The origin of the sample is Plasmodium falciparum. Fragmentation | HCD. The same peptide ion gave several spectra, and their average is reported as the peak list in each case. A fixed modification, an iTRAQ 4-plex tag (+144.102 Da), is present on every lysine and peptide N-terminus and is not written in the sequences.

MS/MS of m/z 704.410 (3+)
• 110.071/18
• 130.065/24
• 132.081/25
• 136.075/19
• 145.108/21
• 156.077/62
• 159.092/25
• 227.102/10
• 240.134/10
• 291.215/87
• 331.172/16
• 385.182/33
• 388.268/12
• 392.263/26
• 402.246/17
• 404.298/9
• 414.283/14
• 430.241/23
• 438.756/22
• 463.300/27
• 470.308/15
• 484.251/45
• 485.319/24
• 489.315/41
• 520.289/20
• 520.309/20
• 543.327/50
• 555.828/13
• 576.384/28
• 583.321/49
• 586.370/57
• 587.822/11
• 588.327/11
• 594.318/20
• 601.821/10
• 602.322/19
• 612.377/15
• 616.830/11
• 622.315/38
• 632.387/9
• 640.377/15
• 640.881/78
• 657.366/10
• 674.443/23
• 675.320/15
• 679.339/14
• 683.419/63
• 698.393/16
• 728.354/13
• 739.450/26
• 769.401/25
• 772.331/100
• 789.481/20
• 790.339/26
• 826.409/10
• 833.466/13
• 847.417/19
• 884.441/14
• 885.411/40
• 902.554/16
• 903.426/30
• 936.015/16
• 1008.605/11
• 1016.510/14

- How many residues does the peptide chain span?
  16 residues in total.

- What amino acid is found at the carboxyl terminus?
  Lysine, i.e. K.

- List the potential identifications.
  {"ADVIPVHYYLIPPPTK": 0.99}

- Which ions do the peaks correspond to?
  291.215 = y1; 392.263 = y2; 489.315 = y3; 586.370 = y4; 683.419 = y5; 331.172 = b2; 430.241 = b3; 543.327 = b4; 640.377 = b5; 739.450 = b6; 438.756 = b7^2; 520.289 = b8^2; 601.821 = b9^2; 402.246 = a3; 612.377 = a5; 110.071 = immonium H; 136.075 = immonium Y; 145.108 = intact tag

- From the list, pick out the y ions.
  y1, y2, y3, y4 and y5.

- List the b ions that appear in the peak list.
  b2, b3, b4, b5, b6, b7, b8 and b9.

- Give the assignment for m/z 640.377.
  The ion b5 gives the peak at m/z 640.377; it corresponds to the first 5 residues (ADVIP), charge 1+.